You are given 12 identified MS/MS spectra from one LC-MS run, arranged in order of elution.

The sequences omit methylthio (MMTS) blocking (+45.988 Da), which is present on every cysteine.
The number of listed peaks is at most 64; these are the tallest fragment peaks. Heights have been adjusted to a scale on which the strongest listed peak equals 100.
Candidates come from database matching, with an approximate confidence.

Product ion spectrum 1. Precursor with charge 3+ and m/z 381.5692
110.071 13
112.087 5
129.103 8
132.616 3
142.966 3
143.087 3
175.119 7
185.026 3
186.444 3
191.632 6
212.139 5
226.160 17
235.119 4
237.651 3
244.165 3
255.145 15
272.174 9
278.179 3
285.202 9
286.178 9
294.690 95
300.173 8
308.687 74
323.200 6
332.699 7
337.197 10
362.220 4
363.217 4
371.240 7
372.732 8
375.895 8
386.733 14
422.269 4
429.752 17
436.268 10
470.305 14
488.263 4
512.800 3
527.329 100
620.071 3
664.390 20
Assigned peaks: [(175.119, "y1 +R"), (272.174, "y2 +P"), (371.240, "y3 +V"), (470.305, "y4 +V"), (527.329, "y5 +G"), (664.390, "y6 +H"), (332.699, "y6++"), (429.752, "y8++ +PP"), (285.202, "b2 +RK"), (191.632, "b3++ +P"), (308.687, "b5++ +PH"), (337.197, "b6++ +G"), (386.733, "b7++ +V"), (436.268, "b8++ +V"), (255.145, "y2-NH3"), (300.173, "b5-NH3++"), (375.895, "parent-NH3+++"), (235.119, "PH internal"), (488.263, "PPHGV internal"), (110.071, "imm. H"), (112.087, "imm. R-NH3")]
Candidates: {"RKPPHGVVPR": "99%"}

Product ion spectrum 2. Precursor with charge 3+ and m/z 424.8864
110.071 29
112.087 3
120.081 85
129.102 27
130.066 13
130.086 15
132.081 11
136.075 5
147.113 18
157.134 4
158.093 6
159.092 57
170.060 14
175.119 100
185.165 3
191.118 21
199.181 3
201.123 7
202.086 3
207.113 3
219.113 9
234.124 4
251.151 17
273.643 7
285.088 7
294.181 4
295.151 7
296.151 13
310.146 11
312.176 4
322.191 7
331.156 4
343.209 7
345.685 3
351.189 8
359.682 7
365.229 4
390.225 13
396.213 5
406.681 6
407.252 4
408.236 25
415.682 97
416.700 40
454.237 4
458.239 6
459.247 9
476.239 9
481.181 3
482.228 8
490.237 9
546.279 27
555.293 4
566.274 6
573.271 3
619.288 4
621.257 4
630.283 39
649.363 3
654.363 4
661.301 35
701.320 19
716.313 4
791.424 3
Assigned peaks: [(147.113, "y1 +K"), (294.181, "y2 +F"), (555.293, "y4 +NF"), (654.363, "y5 +V"), (791.424, "y6 +H"), (396.213, "y6++"), (351.189, "b3 +RGH"), (482.228, "b4 +M"), (619.288, "b5 +H"), (310.146, "b5++"), (359.682, "b6++ +V"), (416.700, "b7++ +N"), (490.237, "b8++ +F"), (129.102, "y1-H2O"), (130.086, "y1-NH3"), (454.237, "a4"), (110.071, "imm. H"), (112.087, "imm. R-NH3"), (120.081, "imm. F")]
Candidates: {"RGHMHVNFFK": "99%"}

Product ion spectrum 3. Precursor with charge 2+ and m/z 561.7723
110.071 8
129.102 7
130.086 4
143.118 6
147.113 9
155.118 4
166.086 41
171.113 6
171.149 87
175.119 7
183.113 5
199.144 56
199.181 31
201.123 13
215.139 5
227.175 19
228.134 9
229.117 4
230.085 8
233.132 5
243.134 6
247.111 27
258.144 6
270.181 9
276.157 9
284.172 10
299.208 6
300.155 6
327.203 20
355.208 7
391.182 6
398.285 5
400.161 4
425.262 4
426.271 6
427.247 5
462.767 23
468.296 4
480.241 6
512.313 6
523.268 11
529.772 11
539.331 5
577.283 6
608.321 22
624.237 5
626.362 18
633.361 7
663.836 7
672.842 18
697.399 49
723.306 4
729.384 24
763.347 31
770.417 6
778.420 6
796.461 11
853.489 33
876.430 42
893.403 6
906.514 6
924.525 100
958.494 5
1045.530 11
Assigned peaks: [(147.113, "y1 +K"), (276.157, "y2 +E"), (391.182, "y3 +D"), (577.283, "y5 +SV"), (763.347, "y7 +GE"), (876.430, "y8 +I"), (247.111, "b2 +VM[Oxidation]"), (129.102, "y1-H2O"), (130.086, "y1-NH3"), (258.144, "y2-H2O"), (183.113, "b2-CH4SO"), (529.772, "parent-CH4SO++")]
Candidates: {"VM[Oxidation]IGESVDEK": "90%"}
Likely also present: VVAGVASALAHK (2+, m/z 561.84): b2 199.144, b3 270.181, y2 284.172, b4 327.203, y3 355.208, b5 426.271, y4 468.296, y5 539.331, y6 626.362, y7 697.399, y9 853.489, y10 924.525

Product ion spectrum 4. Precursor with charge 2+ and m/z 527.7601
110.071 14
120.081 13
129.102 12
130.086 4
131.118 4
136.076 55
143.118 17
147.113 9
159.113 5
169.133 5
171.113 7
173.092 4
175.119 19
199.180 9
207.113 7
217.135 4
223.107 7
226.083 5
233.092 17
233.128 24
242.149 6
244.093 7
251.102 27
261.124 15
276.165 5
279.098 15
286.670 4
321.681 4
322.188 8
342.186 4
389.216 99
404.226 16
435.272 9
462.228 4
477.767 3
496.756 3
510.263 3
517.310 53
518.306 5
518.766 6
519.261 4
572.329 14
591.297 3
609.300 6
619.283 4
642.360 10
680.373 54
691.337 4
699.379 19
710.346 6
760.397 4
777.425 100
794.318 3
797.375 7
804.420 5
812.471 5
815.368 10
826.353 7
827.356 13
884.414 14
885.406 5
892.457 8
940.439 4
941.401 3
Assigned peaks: [(175.119, "y1 +R"), (462.228, "y4 +TGE"), (609.300, "y5 +F"), (710.346, "y6 +T"), (797.375, "y7 +S"), (884.414, "y8 +S"), (171.113, "b2 +GL"), (143.118, "a2"), (120.081, "imm. F")]
Candidates: {"GLSSTFTGER": "90%"}

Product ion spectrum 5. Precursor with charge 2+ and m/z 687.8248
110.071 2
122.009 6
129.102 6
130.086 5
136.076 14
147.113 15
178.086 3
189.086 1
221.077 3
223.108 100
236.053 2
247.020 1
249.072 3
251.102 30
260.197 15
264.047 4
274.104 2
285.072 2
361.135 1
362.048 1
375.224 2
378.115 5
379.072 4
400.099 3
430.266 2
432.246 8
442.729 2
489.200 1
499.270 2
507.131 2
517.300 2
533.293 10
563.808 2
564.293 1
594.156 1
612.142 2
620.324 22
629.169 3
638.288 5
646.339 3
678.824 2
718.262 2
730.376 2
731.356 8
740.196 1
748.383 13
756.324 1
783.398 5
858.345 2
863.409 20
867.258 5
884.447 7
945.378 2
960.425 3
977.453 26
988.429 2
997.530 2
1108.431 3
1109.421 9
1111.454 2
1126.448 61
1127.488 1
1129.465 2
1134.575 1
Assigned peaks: [(147.113, "y1 +K"), (430.266, "y4 +PSV"), (517.300, "y5 +S"), (646.339, "y6 +E"), (783.398, "y7 +H"), (884.447, "y8 +T"), (442.729, "y8++"), (997.530, "y9 +I"), (499.270, "y9++"), (638.288, "y11++ +CE"), (249.072, "b2 +VC"), (378.115, "b3 +E"), (858.345, "b7"), (945.378, "b8 +S"), (1129.465, "b10 +PS"), (129.102, "y1-H2O"), (130.086, "y1-NH3"), (1111.454, "b10-H2O"), (221.077, "a2"), (678.824, "parent-H2O++"), (110.071, "imm. H")]
Candidates: {"VCEITHESPSVK": "99%"}
Likely also present: SYCNDQSTGDIK (2+, m/z 688.78): b2 251.102, y2 260.197, y3 375.224, b3 400.099, y4 432.246, y5 533.293, y6 620.324, b5 629.169, y7 748.383, y8 863.409, y9 977.453, y10 1126.448

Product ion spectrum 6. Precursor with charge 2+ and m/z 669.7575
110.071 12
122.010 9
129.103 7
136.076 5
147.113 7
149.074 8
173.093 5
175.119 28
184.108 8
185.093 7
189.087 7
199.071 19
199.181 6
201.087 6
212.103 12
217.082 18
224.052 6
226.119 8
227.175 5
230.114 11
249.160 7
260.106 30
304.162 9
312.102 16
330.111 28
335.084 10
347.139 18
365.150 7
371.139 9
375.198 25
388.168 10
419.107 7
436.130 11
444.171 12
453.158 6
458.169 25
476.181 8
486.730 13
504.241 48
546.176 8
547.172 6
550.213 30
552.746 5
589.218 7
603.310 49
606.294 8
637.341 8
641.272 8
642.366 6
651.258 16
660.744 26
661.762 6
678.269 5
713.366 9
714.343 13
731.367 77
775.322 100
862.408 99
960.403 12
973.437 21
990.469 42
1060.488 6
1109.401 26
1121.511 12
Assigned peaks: [(175.119, "y1 +R"), (304.162, "y2 +E"), (453.158, "y3 +C"), (550.213, "y4 +P"), (678.269, "y5 +Q"), (775.322, "y6 +P"), (388.168, "y6++"), (960.403, "y8 +GQ"), (1109.401, "y9 +C"), (230.114, "b2 +QT"), (436.130, "b4 +CG"), (212.103, "b2-H2O"), (419.107, "b4-NH3"), (546.176, "b5-H2O"), (660.744, "parent-H2O++"), (335.084, "CGQ internal")]
Candidates: {"QTCGQPQPCER": "99%"}
Likely also present: ESMQMQVEAER (2+, m/z 669.30): b2 217.082, y3 375.198, b4 476.181, y4 504.241, y5 603.310, y6 731.367, y7 862.408, y8 990.469, y9 1121.511

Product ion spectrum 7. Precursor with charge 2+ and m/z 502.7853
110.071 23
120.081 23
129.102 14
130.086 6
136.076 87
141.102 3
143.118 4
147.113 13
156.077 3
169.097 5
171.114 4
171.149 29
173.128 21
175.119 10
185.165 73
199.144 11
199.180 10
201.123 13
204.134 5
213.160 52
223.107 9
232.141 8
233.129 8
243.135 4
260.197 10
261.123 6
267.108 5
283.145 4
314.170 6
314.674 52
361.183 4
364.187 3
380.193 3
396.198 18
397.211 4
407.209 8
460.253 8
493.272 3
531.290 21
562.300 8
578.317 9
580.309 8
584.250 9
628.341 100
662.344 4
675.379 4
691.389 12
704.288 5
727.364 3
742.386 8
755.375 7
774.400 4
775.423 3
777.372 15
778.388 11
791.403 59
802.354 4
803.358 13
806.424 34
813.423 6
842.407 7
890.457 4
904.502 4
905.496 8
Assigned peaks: [(147.113, "y1 +K"), (260.197, "y2 +L"), (578.317, "y6"), (691.389, "y7 +L"), (806.424, "y8 +D"), (905.496, "y9 +V"), (199.144, "b2 +VV"), (314.170, "b3 +D"), (129.102, "y1-H2O"), (130.086, "y1-NH3"), (727.364, "b8-H2O"), (171.149, "a2")]
Candidates: {"VVDLGSSSLK": "90%"}
Likely also present: VIYPAVEGR (2+, m/z 502.28): y1 175.119, b2 213.160, y2 232.141, y3 361.183, y4 460.253, y5 531.290, y6 628.341, y7 791.403

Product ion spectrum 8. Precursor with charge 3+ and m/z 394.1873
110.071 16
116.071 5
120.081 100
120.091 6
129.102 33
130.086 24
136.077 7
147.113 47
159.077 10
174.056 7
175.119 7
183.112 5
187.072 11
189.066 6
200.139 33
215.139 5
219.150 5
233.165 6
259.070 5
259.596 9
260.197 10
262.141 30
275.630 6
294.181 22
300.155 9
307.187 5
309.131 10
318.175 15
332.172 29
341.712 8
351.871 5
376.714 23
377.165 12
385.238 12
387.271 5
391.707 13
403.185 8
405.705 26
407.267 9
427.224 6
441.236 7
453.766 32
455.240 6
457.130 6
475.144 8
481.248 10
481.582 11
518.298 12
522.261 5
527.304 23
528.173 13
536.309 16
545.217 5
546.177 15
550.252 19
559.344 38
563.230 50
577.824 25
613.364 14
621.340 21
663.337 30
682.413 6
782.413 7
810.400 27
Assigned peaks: [(147.113, "y1 +K"), (294.181, "y2 +F"), (407.267, "y3 +L"), (536.309, "y4 +E"), (475.144, "b4"), (546.177, "b5 +A"), (129.102, "y1-H2O"), (130.086, "y1-NH3"), (518.298, "y4-H2O"), (457.130, "b4-H2O"), (528.173, "b5-H2O"), (300.155, "AVE internal"), (110.071, "imm. H"), (120.081, "imm. F")]
Candidates: {"SCHTAVELFK": "99%"}

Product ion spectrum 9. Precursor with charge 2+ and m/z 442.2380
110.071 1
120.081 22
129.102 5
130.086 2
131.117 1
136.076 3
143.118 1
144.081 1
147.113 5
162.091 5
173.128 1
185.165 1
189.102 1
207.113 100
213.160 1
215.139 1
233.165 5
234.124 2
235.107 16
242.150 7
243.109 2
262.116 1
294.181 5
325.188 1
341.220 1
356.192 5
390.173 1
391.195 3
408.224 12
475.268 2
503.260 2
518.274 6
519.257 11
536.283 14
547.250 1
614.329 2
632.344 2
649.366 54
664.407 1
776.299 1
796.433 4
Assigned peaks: [(147.113, "y1 +K"), (294.181, "y2 +F"), (408.224, "y3 +N"), (536.283, "y4 +Q"), (649.366, "y5 +L"), (325.188, "y5++"), (796.433, "y6 +F"), (235.107, "b2 +SF"), (129.102, "y1-H2O"), (130.086, "y1-NH3"), (391.195, "y3-NH3"), (518.274, "y4-H2O"), (519.257, "y4-NH3"), (632.344, "y5-NH3"), (207.113, "a2"), (234.124, "NF-CO internal"), (242.150, "LQ internal"), (243.109, "QN internal"), (262.116, "NF internal"), (356.192, "LQN internal"), (503.260, "FLQN internal"), (120.081, "imm. F")]
Candidates: {"SFLQNFK": "99%"}

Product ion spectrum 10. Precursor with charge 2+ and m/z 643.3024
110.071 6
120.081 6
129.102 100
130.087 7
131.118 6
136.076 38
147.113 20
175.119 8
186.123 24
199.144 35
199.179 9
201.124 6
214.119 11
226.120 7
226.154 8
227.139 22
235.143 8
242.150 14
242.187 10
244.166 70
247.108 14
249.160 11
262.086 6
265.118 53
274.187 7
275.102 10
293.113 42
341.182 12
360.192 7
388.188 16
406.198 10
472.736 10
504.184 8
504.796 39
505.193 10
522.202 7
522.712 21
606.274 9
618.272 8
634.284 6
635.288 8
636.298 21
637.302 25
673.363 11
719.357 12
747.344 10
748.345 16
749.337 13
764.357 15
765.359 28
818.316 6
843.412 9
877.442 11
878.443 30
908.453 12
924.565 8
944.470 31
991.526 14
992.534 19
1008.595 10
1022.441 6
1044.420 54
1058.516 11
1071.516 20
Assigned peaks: [(147.113, "y1 +K"), (818.316, "y6"), (1044.420, "y8 +PE"), (522.712, "y8++"), (242.187, "b2 +LK"), (129.102, "y1-H2O"), (130.087, "y1-NH3"), (136.076, "imm. Y")]
Candidates: {"LKPEYDIMCK": "90%"}
Likely also present: EYLLQYNDPK (2+, m/z 641.82): y2 244.166, b2 293.113, b3 406.198, y5 636.298, y6 764.357, y7 877.442

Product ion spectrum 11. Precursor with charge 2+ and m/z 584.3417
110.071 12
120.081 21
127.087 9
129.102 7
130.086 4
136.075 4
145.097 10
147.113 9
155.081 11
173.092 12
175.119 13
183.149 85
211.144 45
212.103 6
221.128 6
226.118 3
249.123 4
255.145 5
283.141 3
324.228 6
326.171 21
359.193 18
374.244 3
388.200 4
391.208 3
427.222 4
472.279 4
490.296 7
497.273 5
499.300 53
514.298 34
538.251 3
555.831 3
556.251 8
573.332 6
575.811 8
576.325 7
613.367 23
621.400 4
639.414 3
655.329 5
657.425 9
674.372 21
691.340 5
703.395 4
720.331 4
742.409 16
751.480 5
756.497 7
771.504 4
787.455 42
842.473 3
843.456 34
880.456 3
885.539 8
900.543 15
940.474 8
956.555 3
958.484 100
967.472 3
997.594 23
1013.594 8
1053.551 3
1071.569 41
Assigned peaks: [(147.113, "y1 +K"), (374.244, "y4 +GGL"), (657.425, "y7 +ALV"), (756.497, "y8 +V"), (885.539, "y9 +E"), (1013.594, "y11 +GA"), (555.831, "y12++ +P"), (155.081, "b2 +GP"), (212.103, "b3 +G"), (283.141, "b4 +A"), (129.102, "y1-H2O"), (130.086, "y1-NH3"), (127.087, "a2"), (255.145, "a4")]
Candidates: {"GPGAEVALVGGLK": "90%"}

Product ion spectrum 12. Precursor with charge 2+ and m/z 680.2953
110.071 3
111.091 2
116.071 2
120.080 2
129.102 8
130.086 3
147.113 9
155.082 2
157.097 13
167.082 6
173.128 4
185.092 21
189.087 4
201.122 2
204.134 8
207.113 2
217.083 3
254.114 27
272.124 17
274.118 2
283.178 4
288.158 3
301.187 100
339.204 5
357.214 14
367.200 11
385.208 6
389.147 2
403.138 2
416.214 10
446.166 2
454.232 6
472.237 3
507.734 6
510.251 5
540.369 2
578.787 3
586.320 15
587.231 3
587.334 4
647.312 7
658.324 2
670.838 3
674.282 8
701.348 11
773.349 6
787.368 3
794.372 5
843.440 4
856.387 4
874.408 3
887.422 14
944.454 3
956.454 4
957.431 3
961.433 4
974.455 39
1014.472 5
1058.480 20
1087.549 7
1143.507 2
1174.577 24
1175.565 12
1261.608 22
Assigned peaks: [(510.251, "y4"), (647.312, "y5 +H"), (794.372, "y6 +F"), (957.431, "y7 +Y"), (1014.472, "y8 +G"), (507.734, "y8++"), (1143.507, "y9 +E"), (217.083, "b2 +DT"), (189.087, "a2"), (110.071, "imm. H"), (120.080, "imm. F")]
Candidates: {"DTEGYFHFMGR": "90%"}

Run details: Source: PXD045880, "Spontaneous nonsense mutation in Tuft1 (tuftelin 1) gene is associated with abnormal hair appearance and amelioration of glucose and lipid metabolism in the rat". Material from Rattus norvegicus was analysed. Recorded for this sample: strain: BXH6 recombinant inbred; material: liver; genotype: Tuft1 nonsense mutant. Proteins were subjected to digestion with trypsin. The mass spectrometer used was Orbitrap Exploris 480, with HCD as the fragmentation method.